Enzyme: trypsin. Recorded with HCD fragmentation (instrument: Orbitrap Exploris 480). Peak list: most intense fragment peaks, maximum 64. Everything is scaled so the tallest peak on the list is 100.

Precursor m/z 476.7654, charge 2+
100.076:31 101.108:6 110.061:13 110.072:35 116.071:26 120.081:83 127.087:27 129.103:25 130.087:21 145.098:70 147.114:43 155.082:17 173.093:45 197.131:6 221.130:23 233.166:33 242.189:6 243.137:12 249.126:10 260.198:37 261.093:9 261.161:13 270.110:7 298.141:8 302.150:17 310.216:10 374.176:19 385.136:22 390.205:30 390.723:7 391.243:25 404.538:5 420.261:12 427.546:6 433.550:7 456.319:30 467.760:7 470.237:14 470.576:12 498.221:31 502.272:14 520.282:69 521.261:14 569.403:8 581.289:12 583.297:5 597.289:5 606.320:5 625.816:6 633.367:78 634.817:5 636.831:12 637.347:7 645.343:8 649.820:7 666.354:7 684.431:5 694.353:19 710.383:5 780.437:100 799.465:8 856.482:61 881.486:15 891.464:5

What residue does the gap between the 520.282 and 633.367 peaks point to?
With a residue mass of 113.084, leucine or isoleucine (L/I) matches the gap of 113.085.

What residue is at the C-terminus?
Residue: lysine (K).

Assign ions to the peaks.
y1 147.114, y2 260.198, y3 391.243, y4 520.282, y5 633.367, y6 780.437, y6^2 390.723, y7 881.486, b2 173.093, y1-H2O 129.103, y1-NH3 130.087, y2-H2O 242.189, y4-H2O 502.272, b2-H2O 155.082, b3-H2O 302.150, a2 145.098, p-H2O^2 467.760, internal-TF-CO 221.130, internal-FI-CO 233.166, internal-IE 243.137, internal-TF 249.126, internal-EM 261.093, internal-FI 261.161, internal-IEM 374.176, internal-FIE 390.205, imm K 101.108, imm F 120.081

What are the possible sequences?
- ATFIEMLK: 0.99

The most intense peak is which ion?
At m/z 780.437: y6, corresponding to the last 6 residues (FIEMLK), charge 1+.